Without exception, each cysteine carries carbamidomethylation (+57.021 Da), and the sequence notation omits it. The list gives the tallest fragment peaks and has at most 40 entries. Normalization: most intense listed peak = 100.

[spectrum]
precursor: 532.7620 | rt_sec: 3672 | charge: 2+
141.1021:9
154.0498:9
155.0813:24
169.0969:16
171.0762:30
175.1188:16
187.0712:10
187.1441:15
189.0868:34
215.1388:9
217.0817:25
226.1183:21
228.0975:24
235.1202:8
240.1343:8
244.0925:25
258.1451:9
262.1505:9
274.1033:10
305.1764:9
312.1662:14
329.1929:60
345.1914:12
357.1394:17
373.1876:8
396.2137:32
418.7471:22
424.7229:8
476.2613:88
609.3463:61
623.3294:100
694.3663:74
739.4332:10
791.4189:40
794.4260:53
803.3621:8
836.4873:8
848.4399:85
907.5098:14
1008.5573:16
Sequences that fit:
1. SEGPAFFPGR 0.99
Mods: none | Monoisotopic mass: 1063.5087 Da | Error: +0.7 ppm | Taxon: Homo sapiens | Order taken from the database: S1-E2, P8-G9
Fragment annotation: 141.10: internal PA-CO, 155.08: internal GP, 169.10: internal PA, 175.12: y_1, 187.07: internal EG, 189.09: a_2, 217.08: b_2, 226.12: internal GPA, 274.10: b_3, 312.17: y_5^2, 329.19: y_3, 373.19: internal GPAF, 396.21: y_7^2, 424.72: y_8^2, 476.26: y_4, 623.33: y_5, 694.37: y_6, 791.42: y_7, 848.44: y_8

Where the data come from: In terms of species, the sample is from Homo sapiens. Conditions of this sample: strain: NB4; material: cells; medium: RPMI-1640; method: label-free nanoLC-MS/MS, Q Exactive, Top10 HCD. Peptides were fragmented with HCD.